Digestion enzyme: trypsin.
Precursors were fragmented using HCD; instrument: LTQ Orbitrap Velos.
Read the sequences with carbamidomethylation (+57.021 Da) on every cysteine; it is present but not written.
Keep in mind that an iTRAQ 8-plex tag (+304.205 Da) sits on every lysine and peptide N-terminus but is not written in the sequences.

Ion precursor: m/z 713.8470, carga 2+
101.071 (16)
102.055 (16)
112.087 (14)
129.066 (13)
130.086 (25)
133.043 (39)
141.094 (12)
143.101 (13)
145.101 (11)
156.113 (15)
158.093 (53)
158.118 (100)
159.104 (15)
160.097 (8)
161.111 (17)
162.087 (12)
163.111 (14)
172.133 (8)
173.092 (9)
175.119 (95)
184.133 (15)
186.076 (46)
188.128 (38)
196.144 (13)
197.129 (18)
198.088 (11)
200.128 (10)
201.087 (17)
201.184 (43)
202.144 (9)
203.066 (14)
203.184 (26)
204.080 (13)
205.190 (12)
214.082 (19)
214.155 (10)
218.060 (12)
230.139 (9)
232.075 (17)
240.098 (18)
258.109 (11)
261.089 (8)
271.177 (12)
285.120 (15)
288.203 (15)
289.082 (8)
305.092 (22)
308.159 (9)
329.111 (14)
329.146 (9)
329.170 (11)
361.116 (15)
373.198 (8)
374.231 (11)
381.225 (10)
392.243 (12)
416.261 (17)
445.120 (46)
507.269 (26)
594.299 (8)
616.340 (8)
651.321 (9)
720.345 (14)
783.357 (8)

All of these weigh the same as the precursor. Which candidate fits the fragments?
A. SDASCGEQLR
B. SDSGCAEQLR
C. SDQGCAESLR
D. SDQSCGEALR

B.

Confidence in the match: 99%
Annotation:
175.119 → y1
288.203 → y2
416.261 → y3
616.340 → y5
392.243 → b1
507.269 → b2
594.299 → b3
651.321 → b4
158.093 → y1-NH3
271.177 → y2-NH3
305.092 → internal SGC
329.146 → internal AEQ
361.116 → internal CAE
101.071 → immonium Q
102.055 → immonium E
112.087 → immonium R-NH3
133.043 → immonium C(cam)